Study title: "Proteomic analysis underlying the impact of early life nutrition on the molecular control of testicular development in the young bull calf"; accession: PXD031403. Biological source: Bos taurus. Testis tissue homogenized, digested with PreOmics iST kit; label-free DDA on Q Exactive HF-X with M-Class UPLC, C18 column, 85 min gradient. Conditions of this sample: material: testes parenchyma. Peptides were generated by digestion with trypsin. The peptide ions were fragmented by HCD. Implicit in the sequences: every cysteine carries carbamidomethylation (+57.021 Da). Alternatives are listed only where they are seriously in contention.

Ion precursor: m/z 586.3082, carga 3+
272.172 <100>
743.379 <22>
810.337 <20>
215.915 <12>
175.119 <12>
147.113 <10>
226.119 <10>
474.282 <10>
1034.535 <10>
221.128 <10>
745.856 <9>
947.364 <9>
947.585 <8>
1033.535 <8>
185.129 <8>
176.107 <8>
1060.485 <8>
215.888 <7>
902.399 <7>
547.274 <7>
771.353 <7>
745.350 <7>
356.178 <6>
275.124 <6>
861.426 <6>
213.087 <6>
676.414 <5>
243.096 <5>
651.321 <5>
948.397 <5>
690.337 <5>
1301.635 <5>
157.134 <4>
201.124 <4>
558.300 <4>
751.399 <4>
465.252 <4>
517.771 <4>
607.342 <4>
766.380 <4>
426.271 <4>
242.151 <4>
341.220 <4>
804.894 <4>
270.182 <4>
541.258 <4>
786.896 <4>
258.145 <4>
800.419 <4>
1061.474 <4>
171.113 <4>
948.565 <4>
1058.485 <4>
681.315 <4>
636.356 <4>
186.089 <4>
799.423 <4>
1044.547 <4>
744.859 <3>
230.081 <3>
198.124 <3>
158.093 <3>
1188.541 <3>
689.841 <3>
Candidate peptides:
#1 LALQLHPDRNPDDPR, probability 90%
Chemical formula: C75H121N25O24
Explained intensity: 34%
Cleavages seen: 5 of 14
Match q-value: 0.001
Species: Bos taurus
Peak annotations:
272.17,y_2
743.38,b_13(2+)
175.12,y_1
185.13,b_2
676.41,b_6
157.13,a_2
426.27,b_4
541.26,y_9(2+)
786.90,y_13(2+)
158.09,y_1-NH3